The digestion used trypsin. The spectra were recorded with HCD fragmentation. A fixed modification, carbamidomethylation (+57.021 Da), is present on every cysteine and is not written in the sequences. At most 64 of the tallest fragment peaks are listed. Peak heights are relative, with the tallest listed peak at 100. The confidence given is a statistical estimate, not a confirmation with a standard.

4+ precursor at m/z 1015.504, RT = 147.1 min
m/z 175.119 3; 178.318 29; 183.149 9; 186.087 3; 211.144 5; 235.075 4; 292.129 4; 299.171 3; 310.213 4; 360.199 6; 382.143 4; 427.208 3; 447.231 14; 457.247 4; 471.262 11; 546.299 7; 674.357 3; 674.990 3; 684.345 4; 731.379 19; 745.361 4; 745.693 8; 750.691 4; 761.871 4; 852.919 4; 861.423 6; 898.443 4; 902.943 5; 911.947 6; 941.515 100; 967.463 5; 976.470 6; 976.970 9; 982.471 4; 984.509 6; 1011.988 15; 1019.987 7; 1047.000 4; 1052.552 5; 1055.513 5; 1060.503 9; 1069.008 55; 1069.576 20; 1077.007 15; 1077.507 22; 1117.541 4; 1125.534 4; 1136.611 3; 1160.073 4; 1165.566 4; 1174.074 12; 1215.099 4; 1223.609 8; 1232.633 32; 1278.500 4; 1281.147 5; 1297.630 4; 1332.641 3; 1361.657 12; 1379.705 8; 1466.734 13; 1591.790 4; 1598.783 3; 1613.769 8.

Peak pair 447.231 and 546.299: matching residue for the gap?
The match is valine (V): gap 99.068, residue mass 99.068.

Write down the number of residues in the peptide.
It contains 37 residues.

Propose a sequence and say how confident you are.
FAAHSAVVDMQHLNSLTEANPLVM[Oxidation]SFYQPLGQVSGQR - 0.99

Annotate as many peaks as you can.
y9 = 941.515, b20^2+ = 1069.008, y11 = 1232.633, y10 = 1069.576, y7 = 731.379, b19^2+ = 1011.988, y4 = 447.231, y13 = 1466.734, b22^2+ = 1174.074, y9^2+ = 471.262, int. PL-CO = 183.149, b20-NH3^2+ = 1060.503, b18^2+ 13C = 976.970, y12 = 1379.705, b21^3+ 13C = 745.693, y14 = 1613.769, b23^2+ = 1223.609, y5 = 546.299, b17^2+ = 911.947, y3 = 360.199, b16^2+ = 861.423, b18^2+ = 976.470, int. PL = 211.144, b17-H2O^2+ = 902.943, y10-NH3 = 1052.552, b18-H2O^2+ = 967.463, int. PLV = 310.213, b21^3+ = 745.361, b21^2+ = 1117.541, b7 = 684.345, int. M[Oxidation]S = 235.075, int. M[Oxidation]SF = 382.143, b9 = 898.443, b22-NH3^2+ = 1165.566, int. YQ = 292.129, int. PLVM[Oxidation] = 457.247, b23-NH3^2+ = 1215.099, int. LGQ = 299.171, y1 = 175.119, b4 = 427.208, int. AN = 186.087, b19^3+ = 674.990, y6 = 674.357

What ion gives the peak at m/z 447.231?
m/z 447.231 = y4; the last 4 residues (SGQR), charge 1+.

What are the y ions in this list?
y1, y3, y4, y5, y6, y7, y9, y10, y11, y12, y13 and y14.

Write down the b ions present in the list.
b4, b7, b9, b16, b17, b18, b19, b20, b21, b22 and b23.